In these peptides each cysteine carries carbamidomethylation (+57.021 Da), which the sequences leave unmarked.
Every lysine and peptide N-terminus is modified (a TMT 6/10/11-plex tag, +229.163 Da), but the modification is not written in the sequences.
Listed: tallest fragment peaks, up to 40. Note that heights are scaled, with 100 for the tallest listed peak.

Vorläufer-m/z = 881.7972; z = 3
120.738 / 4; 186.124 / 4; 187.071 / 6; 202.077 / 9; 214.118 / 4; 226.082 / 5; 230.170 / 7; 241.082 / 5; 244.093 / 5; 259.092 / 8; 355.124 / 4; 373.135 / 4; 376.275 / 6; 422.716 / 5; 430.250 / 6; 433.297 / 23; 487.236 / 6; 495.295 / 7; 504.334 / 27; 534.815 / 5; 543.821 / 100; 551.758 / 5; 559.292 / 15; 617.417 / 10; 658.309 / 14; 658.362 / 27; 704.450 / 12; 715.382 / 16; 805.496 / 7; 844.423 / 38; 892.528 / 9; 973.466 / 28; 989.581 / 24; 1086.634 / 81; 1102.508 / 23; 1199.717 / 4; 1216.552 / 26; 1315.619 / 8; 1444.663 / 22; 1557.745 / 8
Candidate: AEEVGEEENVELPPSTSLAGK - very strong, 99%
Chemical formula: C108[13C]8H189N25[15N]2O42
Matched intensity: 93%
Cleavages seen: 19 of 20
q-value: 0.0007
Peak identities:
186.124: internal NV-CO
187.071: internal GE
214.118: internal NV
226.082: internal EN-H2O
230.170: tag ion
241.082: internal EE-H2O
244.093: internal EN
259.092: internal EE
355.124: internal EEN-H2O
373.135: internal EEN
376.275: y1
430.250: b2
433.297: y2
495.295: y8++
504.334: y3
534.815: y9-H2O++
543.821: y9++
559.292: b3
617.417: y4
658.362: b4
704.450: y5
715.382: b5
805.496: y6
844.423: b6
892.528: y7
973.466: b7
989.581: y8
1086.634: y9
1102.508: b8
1199.717: y10
1216.552: b9
1315.619: b10
1444.663: b11
1557.745: b12

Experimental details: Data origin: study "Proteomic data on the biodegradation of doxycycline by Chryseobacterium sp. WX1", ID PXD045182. The biological source of the sample is Chryseobacterium sp. P567. The sample: strain: WX1; material: cells; time: 24 h; medium: doxycycline degradation medium. The sample was digested using trypsin. Mass spectrometer Orbitrap Exploris 480, fragmentation HCD.